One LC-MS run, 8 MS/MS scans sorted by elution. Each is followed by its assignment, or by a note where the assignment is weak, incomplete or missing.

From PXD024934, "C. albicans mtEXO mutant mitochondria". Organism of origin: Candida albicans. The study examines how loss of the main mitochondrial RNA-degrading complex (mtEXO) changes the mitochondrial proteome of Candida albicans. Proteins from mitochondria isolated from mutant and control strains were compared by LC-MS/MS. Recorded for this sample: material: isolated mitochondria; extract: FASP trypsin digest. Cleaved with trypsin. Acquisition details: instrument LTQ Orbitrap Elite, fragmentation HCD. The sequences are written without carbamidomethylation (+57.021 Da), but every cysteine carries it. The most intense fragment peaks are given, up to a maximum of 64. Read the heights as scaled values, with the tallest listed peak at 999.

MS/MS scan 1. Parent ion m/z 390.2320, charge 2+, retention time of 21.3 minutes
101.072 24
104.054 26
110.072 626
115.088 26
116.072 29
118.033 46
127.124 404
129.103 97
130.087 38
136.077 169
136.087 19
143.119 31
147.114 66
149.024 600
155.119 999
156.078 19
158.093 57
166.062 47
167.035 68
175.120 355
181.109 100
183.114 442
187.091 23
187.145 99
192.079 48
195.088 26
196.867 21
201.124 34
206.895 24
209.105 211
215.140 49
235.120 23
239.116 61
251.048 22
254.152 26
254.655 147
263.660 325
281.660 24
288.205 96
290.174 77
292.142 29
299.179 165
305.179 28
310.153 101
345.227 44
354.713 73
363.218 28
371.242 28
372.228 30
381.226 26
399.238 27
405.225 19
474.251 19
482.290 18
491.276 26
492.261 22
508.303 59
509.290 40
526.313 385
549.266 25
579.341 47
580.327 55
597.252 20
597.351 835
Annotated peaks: nothing assigned
Rank 1: none found
Measured neutral mass: 778.449 Da

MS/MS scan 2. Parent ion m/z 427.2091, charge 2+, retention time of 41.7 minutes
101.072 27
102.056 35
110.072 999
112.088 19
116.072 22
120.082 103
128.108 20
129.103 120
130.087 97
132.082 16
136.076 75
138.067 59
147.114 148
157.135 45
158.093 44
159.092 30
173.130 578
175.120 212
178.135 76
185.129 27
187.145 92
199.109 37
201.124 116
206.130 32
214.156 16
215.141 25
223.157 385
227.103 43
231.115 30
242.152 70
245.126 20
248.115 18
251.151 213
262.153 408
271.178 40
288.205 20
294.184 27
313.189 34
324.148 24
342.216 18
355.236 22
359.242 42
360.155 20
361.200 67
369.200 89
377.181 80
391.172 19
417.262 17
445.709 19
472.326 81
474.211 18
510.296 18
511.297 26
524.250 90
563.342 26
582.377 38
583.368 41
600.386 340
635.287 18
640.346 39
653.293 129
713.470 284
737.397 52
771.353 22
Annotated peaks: nothing assigned
Rank 1: unidentified
Measured neutral mass: 852.404 Da

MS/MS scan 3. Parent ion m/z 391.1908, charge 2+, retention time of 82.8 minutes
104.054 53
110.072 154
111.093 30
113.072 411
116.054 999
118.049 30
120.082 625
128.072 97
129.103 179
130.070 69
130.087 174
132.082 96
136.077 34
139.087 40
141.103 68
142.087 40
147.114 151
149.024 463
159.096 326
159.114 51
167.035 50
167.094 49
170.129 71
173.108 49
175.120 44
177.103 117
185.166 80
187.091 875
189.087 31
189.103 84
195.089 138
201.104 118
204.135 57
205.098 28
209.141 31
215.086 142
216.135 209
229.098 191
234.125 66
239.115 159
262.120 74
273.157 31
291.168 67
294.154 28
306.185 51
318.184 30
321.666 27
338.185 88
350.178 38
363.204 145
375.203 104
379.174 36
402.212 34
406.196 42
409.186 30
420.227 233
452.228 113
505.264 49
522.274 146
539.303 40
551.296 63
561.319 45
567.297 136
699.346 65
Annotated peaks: 120.082 is Imm-F | 129.103 is y1-H2O | 130.087 is y1-NH3 | 147.114 is y1 | 195.089 is y4-NH3^2 | 204.135 is y2 | 273.157 is y3-H2O | 291.168 is y3 | 406.196 is y4 | 505.264 is y5
Rank 1: EFVDSGK
Chance of being right: 90%
Close rivals: none close
Mods: none; Precursor mass error: +2.1 ppm; Cleavages seen: 5 of 6; Measured neutral mass: 780.367 Da

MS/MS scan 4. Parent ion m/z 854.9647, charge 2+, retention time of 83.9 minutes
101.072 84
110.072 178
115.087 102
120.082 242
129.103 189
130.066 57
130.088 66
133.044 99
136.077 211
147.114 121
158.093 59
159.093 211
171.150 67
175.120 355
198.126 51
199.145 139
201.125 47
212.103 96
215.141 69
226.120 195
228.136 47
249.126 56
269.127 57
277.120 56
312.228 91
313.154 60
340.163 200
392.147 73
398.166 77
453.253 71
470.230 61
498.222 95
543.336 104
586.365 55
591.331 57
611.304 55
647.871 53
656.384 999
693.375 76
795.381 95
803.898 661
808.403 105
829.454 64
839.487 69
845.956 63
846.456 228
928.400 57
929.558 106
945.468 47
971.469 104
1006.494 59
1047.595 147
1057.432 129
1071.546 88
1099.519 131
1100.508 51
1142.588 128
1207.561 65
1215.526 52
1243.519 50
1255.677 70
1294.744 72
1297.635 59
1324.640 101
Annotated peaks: 101.072 is Imm-Q | 120.082 is Imm-F | 158.093 is y1-NH3 | 175.120 is y1 | 212.103 is b2 | 398.166 is b4 | 543.336 is y9^2 | 647.871 is y11-NH3^2 | 656.384 is y11^2 | 845.956 is parent-H2O^2 | 846.456 is parent-NH3^2 | 929.558 is y8 | 1071.546 is b10-H2O | 1294.744 is y11-NH3
Rank 1: NPADPERPIVGQIFR
Chance of being right: 75%
Close rivals: none close
Measured neutral mass: 1707.915 Da

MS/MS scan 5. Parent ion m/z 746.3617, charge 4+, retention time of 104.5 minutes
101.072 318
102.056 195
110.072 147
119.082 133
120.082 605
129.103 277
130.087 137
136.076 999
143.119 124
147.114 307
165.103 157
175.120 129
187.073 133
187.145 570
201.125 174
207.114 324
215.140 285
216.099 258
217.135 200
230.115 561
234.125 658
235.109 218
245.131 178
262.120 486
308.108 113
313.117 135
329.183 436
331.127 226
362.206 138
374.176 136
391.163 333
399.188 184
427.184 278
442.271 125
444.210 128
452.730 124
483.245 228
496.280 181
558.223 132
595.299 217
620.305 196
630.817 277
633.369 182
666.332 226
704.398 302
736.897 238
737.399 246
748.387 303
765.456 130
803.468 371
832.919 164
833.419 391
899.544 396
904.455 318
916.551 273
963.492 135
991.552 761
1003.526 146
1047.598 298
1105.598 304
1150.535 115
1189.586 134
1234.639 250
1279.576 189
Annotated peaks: nothing assigned
Rank 1: not identified
Measured neutral mass: 2981.418 Da
Part of the spectrum fits: QSDIMIVAGTLTNK (2+, m/z 745.90): 147.114 is y1 | 216.099 is b2 | 331.127 is b3 | 362.206 is y3 | 444.210 is b4 | 704.398 is y7 | 803.468 is y8 | 916.551 is y9

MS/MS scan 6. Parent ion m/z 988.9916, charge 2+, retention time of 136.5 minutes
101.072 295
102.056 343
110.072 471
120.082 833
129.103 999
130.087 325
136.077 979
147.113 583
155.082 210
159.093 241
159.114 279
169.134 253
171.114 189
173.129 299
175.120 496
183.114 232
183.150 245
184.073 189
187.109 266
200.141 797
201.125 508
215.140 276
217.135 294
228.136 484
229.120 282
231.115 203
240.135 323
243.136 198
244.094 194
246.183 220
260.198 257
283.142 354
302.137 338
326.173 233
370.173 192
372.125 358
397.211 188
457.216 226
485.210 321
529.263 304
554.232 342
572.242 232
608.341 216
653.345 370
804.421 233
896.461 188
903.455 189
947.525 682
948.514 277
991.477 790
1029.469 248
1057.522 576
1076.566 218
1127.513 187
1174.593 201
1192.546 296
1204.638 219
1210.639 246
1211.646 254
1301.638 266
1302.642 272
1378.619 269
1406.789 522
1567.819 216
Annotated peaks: nothing assigned
Rank 1: no peptide assigned
Measured neutral mass: 1975.969 Da

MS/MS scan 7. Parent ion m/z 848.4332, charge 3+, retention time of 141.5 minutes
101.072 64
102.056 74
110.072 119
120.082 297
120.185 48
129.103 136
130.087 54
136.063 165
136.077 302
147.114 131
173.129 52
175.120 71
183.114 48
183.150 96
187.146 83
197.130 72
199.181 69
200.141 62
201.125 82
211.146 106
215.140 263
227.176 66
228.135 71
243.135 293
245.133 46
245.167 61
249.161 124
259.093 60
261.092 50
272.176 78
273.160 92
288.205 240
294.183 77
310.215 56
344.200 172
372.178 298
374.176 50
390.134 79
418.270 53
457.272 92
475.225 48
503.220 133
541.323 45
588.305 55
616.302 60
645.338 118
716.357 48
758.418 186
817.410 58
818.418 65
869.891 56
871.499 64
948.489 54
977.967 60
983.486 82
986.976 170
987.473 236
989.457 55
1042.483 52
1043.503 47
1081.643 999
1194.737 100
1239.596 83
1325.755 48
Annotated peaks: 101.072 is Imm-Q | 110.072 is Imm-H | 120.082 is Imm-F | 129.103 is y1-H2O | 130.087 is y1-NH3 | 136.077 is Imm-Y | 147.114 is y1 | 197.130 is y3^2 | 249.161 is a2 | 294.183 is y2 | 374.176 is b3-NH3 | 983.486 is b8
Rank 1: IYNNLIHDLQNQNINIDDVFK
Chance of being right: 45%
Close rivals: TLGNMYSLSSKSRLATLHQCFK with an M+1 precursor (5%)
More than one peptide fits the precursor and some of the fragments.
Measured neutral mass: 2542.278 Da

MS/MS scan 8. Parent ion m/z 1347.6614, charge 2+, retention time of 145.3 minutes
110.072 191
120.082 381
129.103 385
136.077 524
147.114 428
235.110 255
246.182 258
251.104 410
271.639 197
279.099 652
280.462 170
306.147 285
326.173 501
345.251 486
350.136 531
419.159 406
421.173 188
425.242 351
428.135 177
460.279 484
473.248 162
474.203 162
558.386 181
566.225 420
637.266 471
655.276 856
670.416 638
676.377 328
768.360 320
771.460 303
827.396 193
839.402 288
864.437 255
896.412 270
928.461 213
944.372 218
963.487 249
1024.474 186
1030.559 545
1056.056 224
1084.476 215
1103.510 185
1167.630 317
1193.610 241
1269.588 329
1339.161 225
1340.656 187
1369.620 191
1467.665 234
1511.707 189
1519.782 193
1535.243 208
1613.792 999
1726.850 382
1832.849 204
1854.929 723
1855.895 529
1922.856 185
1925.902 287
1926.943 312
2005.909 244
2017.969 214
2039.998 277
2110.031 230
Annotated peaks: nothing assigned
Rank 1: not identified
Measured neutral mass: 2693.308 Da
Part of the spectrum fits: DYASFALAGAIGCGATHGAMTPIDVVK (2+, m/z 1347.16): 147.114 is y1 | 246.182 is y2 | 279.099 is b2 | 345.251 is y3 | 350.136 is b3 | 460.279 is y4 | 655.276 is b6 | 670.416 is y6 | 768.360 is b7 | 771.460 is y7 | 896.412 is b9 | 1030.559 is y10 | 1726.850 is y17 | 1854.929 is y19 | 1922.856 is b20